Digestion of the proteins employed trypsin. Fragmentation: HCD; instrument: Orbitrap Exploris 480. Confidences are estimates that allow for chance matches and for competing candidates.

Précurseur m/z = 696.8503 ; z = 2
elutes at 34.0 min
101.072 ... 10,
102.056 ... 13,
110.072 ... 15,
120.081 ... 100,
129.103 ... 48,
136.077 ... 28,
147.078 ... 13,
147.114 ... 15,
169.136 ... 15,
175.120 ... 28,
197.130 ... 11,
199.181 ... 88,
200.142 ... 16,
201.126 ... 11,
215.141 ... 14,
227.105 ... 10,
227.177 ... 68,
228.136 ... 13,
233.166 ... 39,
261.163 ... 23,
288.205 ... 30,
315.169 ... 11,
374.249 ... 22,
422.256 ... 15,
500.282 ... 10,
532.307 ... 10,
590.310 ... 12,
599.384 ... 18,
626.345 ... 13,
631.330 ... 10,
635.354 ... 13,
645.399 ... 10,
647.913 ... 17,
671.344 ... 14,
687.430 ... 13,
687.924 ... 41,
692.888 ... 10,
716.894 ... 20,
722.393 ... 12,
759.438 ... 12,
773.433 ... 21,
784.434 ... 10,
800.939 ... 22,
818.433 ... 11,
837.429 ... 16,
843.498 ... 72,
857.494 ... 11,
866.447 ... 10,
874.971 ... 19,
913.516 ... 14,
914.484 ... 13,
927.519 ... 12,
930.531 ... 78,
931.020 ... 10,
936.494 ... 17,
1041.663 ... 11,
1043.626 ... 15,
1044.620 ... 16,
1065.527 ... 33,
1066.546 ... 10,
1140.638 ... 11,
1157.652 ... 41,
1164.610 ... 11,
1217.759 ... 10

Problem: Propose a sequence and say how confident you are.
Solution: MPVEVDIASEFR - 99%

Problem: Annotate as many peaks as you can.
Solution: 102.056 [Imm-E] | 120.081 [Imm-F] | 175.120 [y1] | 631.330 [y11²⁺] | 722.393 [y6] | 837.429 [b8-H2O] | 936.494 [y8] | 1065.527 [y9] | 1164.610 [y10]
Probably mixed in: LLFLTDGGINISPTLEQKK (3+), giving 147.114 [y1] | 227.177 [b2] | 374.249 [b3] | 645.399 [y5] | 843.498 [y7] | 930.531 [y8] | 1043.626 [y9]